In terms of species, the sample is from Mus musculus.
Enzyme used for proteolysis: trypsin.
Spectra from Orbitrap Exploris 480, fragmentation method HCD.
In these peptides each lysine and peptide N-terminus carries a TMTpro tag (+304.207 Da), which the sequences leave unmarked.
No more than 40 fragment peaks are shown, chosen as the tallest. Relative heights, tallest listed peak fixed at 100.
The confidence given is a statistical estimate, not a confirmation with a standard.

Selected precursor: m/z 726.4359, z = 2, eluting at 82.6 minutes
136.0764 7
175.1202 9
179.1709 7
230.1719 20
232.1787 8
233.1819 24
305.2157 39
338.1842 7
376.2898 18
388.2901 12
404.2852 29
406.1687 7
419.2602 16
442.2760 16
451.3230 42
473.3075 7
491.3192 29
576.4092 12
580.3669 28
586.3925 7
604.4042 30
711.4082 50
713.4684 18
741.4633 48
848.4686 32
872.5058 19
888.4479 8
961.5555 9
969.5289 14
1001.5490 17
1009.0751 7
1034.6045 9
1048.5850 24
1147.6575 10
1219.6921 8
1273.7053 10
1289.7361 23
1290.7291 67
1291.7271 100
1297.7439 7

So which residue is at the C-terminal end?
K = lysine.

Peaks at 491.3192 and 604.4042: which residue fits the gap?
With a residue mass of 113.0841, leucine or isoleucine (L/I) matches the gap of 113.0850.

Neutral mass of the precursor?
1450.857 Da, obtained as 2 × (m/z − 1.00728).

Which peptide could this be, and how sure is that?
{"VSLHMEK": 0.99}

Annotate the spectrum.
intact tag at 305.2157, internal SLH at 338.1842, a1 at 376.2898, b1 at 404.2852, y1 at 451.3230, b2-H2O at 473.3075, b2 at 491.3192, a3 at 576.4092, y2 at 580.3669, b3-H2O at 586.3925, b3 at 604.4042, y3 at 711.4082, a4 at 713.4684, b4 at 741.4633, y4 at 848.4686, b5 at 872.5058, y5 at 961.5555, b6 at 1001.5490, y6 at 1048.5850